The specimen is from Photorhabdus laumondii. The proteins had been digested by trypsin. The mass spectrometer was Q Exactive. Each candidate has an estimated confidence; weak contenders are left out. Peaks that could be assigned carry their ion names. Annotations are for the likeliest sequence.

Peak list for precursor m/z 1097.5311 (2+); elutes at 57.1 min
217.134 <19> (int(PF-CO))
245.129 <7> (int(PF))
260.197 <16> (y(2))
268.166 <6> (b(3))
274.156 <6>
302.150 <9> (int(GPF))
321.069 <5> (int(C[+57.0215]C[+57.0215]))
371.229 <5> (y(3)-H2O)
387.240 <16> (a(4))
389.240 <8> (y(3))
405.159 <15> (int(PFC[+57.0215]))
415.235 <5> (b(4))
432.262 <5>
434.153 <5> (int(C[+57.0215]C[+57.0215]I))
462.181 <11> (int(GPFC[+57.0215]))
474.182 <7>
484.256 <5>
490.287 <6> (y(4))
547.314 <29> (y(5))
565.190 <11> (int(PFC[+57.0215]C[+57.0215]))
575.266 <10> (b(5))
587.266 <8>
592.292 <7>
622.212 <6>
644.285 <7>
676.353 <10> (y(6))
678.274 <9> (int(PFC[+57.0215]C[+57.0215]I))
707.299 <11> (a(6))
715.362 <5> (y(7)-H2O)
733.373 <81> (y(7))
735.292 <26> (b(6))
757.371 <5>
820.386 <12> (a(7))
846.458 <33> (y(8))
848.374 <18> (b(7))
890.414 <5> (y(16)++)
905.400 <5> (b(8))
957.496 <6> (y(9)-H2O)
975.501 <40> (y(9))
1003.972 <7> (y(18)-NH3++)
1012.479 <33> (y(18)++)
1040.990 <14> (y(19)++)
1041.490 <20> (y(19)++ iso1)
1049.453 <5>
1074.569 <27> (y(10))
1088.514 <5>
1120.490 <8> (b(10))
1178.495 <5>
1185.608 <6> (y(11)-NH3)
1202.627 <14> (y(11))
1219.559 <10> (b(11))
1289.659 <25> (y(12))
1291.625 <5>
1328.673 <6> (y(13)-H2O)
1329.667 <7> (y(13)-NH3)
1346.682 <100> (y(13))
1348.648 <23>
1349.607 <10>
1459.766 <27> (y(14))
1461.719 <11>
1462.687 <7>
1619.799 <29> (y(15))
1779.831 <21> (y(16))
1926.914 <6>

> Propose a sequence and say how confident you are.
- IGPFC[+57.0215]C[+57.0215]IGSQVEIGEGTELK	0.99

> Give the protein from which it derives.
Acyl-[acyl-carrier-protein]--UDP-N-acetylglucosamine O-acyltransferase (lpxA, Q7N8N5), residues 26 to 45.

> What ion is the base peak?
The peak at m/z 1346.682 belongs to y(13), i.e. the last 13 residues (GSQVEIGEGTELK), charge 1+.

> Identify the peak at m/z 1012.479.
For m/z 1012.479, the assignment is y(18)++: the last 18 residues (PFCCIGSQVEIGEGTELK), charge 2+.

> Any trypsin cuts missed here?
None.